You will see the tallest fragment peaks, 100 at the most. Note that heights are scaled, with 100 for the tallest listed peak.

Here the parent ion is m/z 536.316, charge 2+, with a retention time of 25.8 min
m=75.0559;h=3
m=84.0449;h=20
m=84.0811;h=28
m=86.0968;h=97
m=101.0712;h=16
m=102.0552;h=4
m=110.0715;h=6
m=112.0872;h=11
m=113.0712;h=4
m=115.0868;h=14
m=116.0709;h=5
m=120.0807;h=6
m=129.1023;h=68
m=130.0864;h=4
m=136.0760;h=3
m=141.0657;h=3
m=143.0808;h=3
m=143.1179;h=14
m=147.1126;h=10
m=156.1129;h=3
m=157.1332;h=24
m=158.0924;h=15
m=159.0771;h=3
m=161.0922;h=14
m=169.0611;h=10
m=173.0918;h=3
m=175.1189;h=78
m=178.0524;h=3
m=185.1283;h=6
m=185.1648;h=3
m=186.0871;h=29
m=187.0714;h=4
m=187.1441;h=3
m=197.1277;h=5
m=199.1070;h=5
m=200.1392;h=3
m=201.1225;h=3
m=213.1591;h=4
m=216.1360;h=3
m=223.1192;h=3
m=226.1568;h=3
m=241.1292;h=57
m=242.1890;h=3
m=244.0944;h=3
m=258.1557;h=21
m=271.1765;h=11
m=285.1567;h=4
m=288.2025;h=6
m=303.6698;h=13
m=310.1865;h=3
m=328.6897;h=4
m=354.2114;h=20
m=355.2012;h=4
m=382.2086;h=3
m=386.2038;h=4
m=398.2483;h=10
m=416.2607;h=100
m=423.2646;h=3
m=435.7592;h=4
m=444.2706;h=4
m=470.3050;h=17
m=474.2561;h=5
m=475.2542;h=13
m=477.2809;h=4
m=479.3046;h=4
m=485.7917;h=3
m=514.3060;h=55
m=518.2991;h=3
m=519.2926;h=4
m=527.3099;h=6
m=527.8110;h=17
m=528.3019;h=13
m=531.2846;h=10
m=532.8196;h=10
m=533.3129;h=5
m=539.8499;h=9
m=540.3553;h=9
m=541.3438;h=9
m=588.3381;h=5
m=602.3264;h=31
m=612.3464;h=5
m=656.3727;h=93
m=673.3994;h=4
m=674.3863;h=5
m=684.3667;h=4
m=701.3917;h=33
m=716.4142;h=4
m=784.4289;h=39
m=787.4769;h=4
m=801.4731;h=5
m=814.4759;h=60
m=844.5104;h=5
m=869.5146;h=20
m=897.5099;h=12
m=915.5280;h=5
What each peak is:
mz,ion
84.0449,immonium Q-NH3
86.0968,immonium L/I
101.0712,immonium Q
112.0872,immonium R-NH3
158.0924,y1-NH3
159.0771,int(AD-CO)
175.1189,y1
185.1648,int(LV-CO)
187.0714,int(AD)
213.1591,int(LV)
241.1292,b2-NH3
244.0944,int(DQ)
258.1557,b2
271.1765,b5++
288.2025,y2
328.6897,b6++
354.2114,b3-NH3
398.2483,y3-H2O
416.2607,y3
470.3050,b4
477.2809,y8-NH3++
485.7917,y8++
527.3099,prec-H2O++
531.2846,y4
541.3438,b5
602.3264,y5
656.3727,b6
684.3667,y6-NH3
701.3917,y6
784.4289,b7
814.4759,y7
869.5146,a8
897.5099,b8
Proposed sequence: TRLVADQIR
Assignment confidence: 99%
Modifications: none | Chemical formula: C45H82N16O14 | Calculated mass: 1070.6196 Da | Intensity explained: 61% | Backbone bonds with an ion: 8 of 8 | Source protein: Large ribosomal subunit protein uL22 (rplV, A0A081V0Y1) | Position in protein: 17-25 | Residues whose order the peaks leave open: none

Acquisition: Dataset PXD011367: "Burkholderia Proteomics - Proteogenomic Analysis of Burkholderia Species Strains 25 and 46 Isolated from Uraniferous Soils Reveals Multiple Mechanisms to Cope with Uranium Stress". In terms of species, the sample is from Burkholderia sp. H5.7(2011). Sample conditions: strain: SRS-46; genome: SAMN08567954; material: cells; treatment: uranyl nitrate; dose: 1000 µM uranium; time: 1 day; medium: 4 M medium with 0.04% yeast extract. Protease used: trypsin. Note that the instrument was Q Exactive.